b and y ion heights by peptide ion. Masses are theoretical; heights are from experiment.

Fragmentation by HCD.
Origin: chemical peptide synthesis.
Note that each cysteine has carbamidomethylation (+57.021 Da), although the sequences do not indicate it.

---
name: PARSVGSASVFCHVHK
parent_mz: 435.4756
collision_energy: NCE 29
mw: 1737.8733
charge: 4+
ms2:
  147.11: 77  # y1
  163.10: 6  # b3++
  169.10: 10  # b2
  206.62: 31  # b4++
  256.15: 25  # b5++
  260.65: 10  # y4++
  284.17: 79  # y2
  284.66: 17  # b6++
  325.20: 12  # b3
  328.18: 35  # b7++
  340.67: 17  # y5++
  363.70: 50  # b8++
  383.24: 38  # y3
  407.21: 92  # b9++
  412.23: 23  # b4
  414.20: 65  # y6++
  452.89: 8  # b13+++
  456.75: 17  # b10++
  463.74: 29  # y7++
  507.25: 81  # y8++
  511.30: 35  # b5
  520.30: 56  # y4
  524.27: 10  # y14+++
  530.28: 12  # b11++
  531.60: 15  # b15+++
  542.77: 46  # y9++
  547.95: 100  # y15+++
  568.32: 56  # b6
  586.29: 25  # y10++
  610.30: 6  # b12++
  614.80: 40  # y11++
  655.35: 56  # b7
  678.83: 19  # b13++
  680.33: 96  # y5
  726.39: 52  # b8
  728.36: 19  # b14++
  813.42: 71  # b9
  827.40: 100  # y6
  912.49: 38  # b10
  926.47: 10  # y7
  1013.50: 10  # y8
  1059.56: 8  # b11

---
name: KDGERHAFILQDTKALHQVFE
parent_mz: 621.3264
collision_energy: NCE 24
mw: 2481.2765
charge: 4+
ms2:
  148.06: 29  # y1
  295.13: 86  # y2
  536.79: 57  # y9++
  654.35: 29  # b17+++
  697.04: 43  # b18+++
  705.86: 71  # b12++
  730.06: 100  # b19+++
  779.08: 14  # b20+++
  785.40: 29  # y20+++

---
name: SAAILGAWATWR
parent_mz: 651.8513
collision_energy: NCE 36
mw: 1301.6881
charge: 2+
ms2:
  159.08: 32  # b2
  175.12: 11  # y1
  230.11: 76  # b3
  343.20: 19  # b4
  361.20: 6  # y2
  456.28: 1  # b5
  462.25: 6  # y3
  533.28: 12  # y4
  719.36: 18  # y5
  790.40: 13  # y6
  847.42: 100  # y7
  942.50: 1  # b10
  960.51: 77  # y8
  1073.59: 10  # y9
  1144.63: 4  # y10